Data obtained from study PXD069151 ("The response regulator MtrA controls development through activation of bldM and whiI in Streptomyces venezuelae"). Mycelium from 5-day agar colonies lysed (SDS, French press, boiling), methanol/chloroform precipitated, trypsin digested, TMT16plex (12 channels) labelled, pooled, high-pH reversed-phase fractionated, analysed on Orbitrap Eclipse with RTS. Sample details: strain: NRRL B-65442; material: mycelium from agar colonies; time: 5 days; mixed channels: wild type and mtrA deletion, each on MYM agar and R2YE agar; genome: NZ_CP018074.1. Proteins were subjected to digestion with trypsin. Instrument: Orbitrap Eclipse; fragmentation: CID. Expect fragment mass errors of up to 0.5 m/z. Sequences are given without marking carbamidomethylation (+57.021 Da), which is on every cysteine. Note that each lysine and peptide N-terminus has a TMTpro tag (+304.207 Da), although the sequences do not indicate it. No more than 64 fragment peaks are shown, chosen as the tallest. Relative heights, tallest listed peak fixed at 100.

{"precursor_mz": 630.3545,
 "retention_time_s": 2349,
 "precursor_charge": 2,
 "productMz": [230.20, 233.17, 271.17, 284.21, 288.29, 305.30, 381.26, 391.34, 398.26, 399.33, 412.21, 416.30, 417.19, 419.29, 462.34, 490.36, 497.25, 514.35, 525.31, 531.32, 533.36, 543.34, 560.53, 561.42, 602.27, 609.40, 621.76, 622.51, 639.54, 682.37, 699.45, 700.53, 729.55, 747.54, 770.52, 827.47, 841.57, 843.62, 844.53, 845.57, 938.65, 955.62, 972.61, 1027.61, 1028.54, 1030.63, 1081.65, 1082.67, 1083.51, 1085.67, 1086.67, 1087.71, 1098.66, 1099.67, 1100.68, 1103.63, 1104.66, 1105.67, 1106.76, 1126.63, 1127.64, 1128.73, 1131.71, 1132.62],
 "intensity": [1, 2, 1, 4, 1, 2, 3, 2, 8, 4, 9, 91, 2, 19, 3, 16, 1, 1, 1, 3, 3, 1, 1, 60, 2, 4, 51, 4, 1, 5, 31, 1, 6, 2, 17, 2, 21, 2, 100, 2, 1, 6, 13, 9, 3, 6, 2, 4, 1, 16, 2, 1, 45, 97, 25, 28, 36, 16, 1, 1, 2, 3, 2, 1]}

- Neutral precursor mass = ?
  First m/z − 1.00728, then × 2: 1258.694 Da.

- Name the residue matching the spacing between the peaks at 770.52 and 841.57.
  The step is 71.05; alanine (A) has residue mass 71.04 and matches it.

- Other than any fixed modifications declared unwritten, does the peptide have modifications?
  No modification to report.

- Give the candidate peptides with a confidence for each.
  NAAPADQIR
Probability: 0.99

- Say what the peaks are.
  b6 at 844.53, y3 at 416.30, b3 at 561.42, prec-H2O++ at 621.76, y6 at 699.45, y8 at 841.57, b1 at 419.29, y7 at 770.52, b2 at 490.36, b8 at 1085.67, b7 at 972.61, y8-H2O++ at 412.21, y3-H2O at 398.26, b5 at 729.55, b7-NH3 at 955.62, y6-NH3 at 682.37, a2 at 462.34, a3 at 533.36, y4 at 531.32, a1 at 391.34, y3 isotope at 417.19, b6 isotope at 845.57, b8 isotope at 1086.67, y6 isotope at 700.53, y2 at 288.29

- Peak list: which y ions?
  y2, y3, y4, y6, y7 and y8.